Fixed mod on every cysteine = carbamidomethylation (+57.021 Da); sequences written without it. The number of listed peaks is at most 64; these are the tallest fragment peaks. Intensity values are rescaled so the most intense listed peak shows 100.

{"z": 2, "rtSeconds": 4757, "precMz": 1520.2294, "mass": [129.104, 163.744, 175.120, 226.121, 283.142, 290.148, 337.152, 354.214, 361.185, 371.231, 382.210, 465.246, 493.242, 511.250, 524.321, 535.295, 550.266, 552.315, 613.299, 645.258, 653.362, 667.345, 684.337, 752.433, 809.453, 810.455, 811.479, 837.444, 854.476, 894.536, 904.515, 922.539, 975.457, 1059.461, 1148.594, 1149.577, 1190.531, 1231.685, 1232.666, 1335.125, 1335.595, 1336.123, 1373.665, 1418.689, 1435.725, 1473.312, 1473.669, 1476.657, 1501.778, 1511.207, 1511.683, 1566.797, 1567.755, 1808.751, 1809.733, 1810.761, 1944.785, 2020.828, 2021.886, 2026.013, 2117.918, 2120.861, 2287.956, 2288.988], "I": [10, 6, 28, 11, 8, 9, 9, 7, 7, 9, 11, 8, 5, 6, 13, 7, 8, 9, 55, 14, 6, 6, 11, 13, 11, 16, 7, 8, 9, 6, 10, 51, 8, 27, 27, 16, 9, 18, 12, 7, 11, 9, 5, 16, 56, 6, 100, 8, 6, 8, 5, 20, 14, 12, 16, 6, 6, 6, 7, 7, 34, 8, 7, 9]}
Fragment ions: 175.120 y1, 290.148 y2, 613.299 y5, 684.337 y6, 975.457 y8, 1190.531 y10, 1473.669 y13, 1808.751 y16, 2020.828 y18, 2117.918 y19, 1059.461 y19^2, 1335.125 y25^2, 371.231 b3, 653.362 b6, 752.433 b7, 809.453 b8, 922.539 b9, 1231.685 b12, 1566.797 b15, 904.515 b9-H2O, 1511.207 parent-H2O^2, 226.121 int(PQ), 283.142 int(PQG), 382.210 int(PQGV), 552.315 int(PQGVGL), 645.258 int(PPDGYD)
Best hit: LKEPQGVGLPPDGYDPGENTYQAPPEDR
Estimated confidence: firm
Modifications: none; Monoisotopic mass: 3038.4258 Da; Precursor error: +6.1 ppm; Intensity explained: 56%; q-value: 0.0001; Protein: Aconitate hydratase, mitochondrial (ACO1, P82611); Position in protein: 522-549; Taxon: Candida albicans; Stretches of unproven order: L1-E3, P4-G6, P11-D12, G13-D15, P16-E18, N19-T20, Y21-Q22, P24-E26

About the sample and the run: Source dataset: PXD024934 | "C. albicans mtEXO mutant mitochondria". The material is from Candida albicans. Recorded for this sample: material: isolated mitochondria; extract: FASP trypsin digest. Digested with trypsin. The spectra come from LTQ Orbitrap Elite, and fragmentation was by HCD.